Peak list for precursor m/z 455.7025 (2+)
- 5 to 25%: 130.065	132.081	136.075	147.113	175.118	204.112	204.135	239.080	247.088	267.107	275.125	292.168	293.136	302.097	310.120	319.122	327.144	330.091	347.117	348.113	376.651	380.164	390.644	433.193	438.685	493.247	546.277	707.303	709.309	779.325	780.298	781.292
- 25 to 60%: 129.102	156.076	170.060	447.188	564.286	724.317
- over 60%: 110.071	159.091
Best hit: WC[Carbamidomethyl]ALSHH
Reliability: 0.99
Modified residues: carbamidomethylation on C2 | Calculated monoisotopic mass: 909.3916 Da | Error: -1.2 ppm | Explained intensity: 59% | Backbone bonds with an ion: 6 of 6 | Source protein: Serotransferrin (TF, P02787) | Protein positions: 363-369 | Species: Homo sapiens | Precursor neutral mass: 909.390 Da | Peptide ends: one end was not made by the enzyme
Peak labels: imm H (110.071), y1 (156.076), imm W (159.091), y2-H2O (275.125), y2 (293.136), a2 (319.122), b2 (347.117), y3 (380.164), parent-NH3²⁺ (447.188), y4 (493.247), y5-H2O (546.277), y5 (564.286), y6 (724.317)

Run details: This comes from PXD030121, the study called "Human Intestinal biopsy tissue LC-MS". Sample source (organism): Homo sapiens. Proteomic analysis of colon biopsy tissue from ulcerative colitis patients, comparing responders and non-responders to infliximab, and severe versus mild disease without infliximab history. The aim is to identify candidate drug targets and predictors of non-response to infliximab. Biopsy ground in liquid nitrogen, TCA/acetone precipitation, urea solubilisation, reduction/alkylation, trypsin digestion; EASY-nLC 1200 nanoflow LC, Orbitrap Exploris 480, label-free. The sample: material: colon biopsy tissue; clinical group: severe ulcerative colitis; treatment: none (no infliximab history). The peptides come from proteins digested with trypsin. Peptides were fragmented with HCD and the spectra were recorded on Orbitrap Exploris 480.